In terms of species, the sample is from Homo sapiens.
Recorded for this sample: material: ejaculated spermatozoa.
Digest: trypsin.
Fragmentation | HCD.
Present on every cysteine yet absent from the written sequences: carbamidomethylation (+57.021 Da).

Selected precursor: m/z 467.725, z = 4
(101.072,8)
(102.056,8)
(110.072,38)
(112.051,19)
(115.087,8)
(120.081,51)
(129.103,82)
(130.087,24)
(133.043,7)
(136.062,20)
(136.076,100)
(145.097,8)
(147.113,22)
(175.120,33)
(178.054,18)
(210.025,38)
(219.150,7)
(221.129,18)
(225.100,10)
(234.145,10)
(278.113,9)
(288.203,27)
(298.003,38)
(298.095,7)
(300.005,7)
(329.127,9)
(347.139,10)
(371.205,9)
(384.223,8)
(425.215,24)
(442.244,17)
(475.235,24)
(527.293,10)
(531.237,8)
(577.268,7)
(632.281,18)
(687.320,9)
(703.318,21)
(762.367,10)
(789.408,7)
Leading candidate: KCSVINSQTFATCHSK
Est. probability: 0.99
Modified residues: only the fixed ones | Share of listed intensity explained: 45% | From protein: Mucin-6 (MUC6, Q6W4X9) | Location: 1060-1075 | Protein's organism: Homo sapiens | Residues the ladder does not order: K1-V4, I5-F10
Fragment ions: imm(Q) at 101.072, imm(H) at 110.072, imm(F) at 120.081, y1-H2O at 129.103, y1-NH3 at 130.087, imm(C(cam)) at 133.043, b2-H2O 2+ at 136.062, y1 at 147.113, y2 at 234.145, CSV-H2O internal at 329.127, CSV internal at 347.139, y3 at 371.205, b4 at 475.235, y4 at 531.237, y5 at 632.281, y6 at 703.318